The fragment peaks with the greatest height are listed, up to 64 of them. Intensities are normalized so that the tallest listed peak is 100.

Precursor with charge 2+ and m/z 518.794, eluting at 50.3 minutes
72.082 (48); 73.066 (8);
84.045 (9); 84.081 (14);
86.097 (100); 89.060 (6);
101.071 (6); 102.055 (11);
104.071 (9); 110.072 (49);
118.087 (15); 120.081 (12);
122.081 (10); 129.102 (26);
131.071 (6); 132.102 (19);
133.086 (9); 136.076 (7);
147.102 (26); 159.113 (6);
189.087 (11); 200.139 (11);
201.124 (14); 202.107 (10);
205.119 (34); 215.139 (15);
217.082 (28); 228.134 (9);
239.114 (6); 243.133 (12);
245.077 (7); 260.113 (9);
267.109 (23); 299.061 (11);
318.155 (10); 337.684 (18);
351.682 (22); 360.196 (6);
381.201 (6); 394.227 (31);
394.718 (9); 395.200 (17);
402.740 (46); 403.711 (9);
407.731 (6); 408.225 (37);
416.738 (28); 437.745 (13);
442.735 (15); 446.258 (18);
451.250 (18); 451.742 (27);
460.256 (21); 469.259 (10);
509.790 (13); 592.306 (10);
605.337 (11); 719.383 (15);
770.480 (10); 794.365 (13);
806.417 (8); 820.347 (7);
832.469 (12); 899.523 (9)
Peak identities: 72.08 [imm V], 84.05 [imm E-H2O], 84.08 [imm K-NH3], 86.10 [imm L/I], 102.06 [imm E], 110.07 [imm H], 118.09 [y1], 200.14 [internal LN-CO], 201.12 [internal LS], 205.12 [y2], 228.13 [internal LN], 239.11 [a2], 267.11 [b2], 351.68 [b6-NH3++], 360.20 [b6++], 395.20 [b3], 407.73 [b7-H2O++], 408.23 [b7-NH3++], 416.74 [b7++], 451.25 [b8-H2O++], 451.74 [b8-NH3++], 460.26 [b8++], 509.79 [parent-H2O++], 605.34 [b5], 719.38 [b6], 770.48 [y7], 832.47 [b7], 899.52 [y8]
Candidate: HEKPLNLSV
Confidence in the match: secure, 99%
Mods: none; Calculated monoisotopic mass: 1035.5713 Da; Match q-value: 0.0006; Organism: Homo sapiens; Observed mass: 1035.573 Da

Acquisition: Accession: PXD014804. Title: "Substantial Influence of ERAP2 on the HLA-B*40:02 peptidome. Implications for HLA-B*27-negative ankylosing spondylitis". The sample was prepared from Homo sapiens. Recorded for this sample: strain: HMy2.C1R transfected with HLA-B*40:02; material: B lymphoblastoid cells; extract: HLA class I-bound peptides (W6/32 immunoaffinity, acid elution). Digestion: none; peptides measured without protease treatment. Instrument = Q Exactive; fragmentation = HCD.